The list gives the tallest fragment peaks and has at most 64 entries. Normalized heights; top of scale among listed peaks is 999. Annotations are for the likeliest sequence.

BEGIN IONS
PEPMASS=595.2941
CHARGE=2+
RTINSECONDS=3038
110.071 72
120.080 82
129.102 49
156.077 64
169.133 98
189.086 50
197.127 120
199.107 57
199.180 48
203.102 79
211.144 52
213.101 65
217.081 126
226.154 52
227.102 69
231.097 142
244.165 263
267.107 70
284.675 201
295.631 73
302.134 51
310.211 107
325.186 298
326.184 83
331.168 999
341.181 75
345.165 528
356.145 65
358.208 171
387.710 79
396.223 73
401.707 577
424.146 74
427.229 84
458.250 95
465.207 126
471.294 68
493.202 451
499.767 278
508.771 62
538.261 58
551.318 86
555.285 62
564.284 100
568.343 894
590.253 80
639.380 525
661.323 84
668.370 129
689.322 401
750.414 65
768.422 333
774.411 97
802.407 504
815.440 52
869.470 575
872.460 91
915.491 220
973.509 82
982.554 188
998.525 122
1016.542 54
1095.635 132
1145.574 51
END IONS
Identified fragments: 156.08 is y1 +H; 213.10 is y2 +G; 326.18 is y3 +L; 427.23 is y4 +T; 555.29 is y5 +Q; 668.37 is y6 +L; 815.44 is y7 +F; 872.46 is y8 +G; 973.51 is y9 +T; 217.08 is b2 +TD; 538.26 is y5-NH3; 189.09 is a2; 110.07 is immonium H; 120.08 is immonium F
Candidate sequences:
1. TDTGFLQTLGH [0.90]
PTMs: none | Precursor mass error: -3.2 ppm | Share of listed intensity explained: 10% | Backbone bonds with an ion: 9 of 10 | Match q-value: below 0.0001 | Taxon: Homo sapiens | Order not shown by the fragments: T1-D2

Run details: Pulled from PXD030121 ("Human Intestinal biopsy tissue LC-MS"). The analysed material came from Homo sapiens. Proteomic analysis of colon biopsy tissue from ulcerative colitis patients, comparing responders and non-responders to infliximab, and severe versus mild disease without infliximab history. The aim is to identify candidate drug targets and predictors of non-response to infliximab. Experimental condition: material: colon biopsy tissue; clinical group: severe ulcerative colitis; treatment: none (no infliximab history). The proteins were cleaved with trypsin. Spectra from Orbitrap Exploris 480, fragmentation method HCD.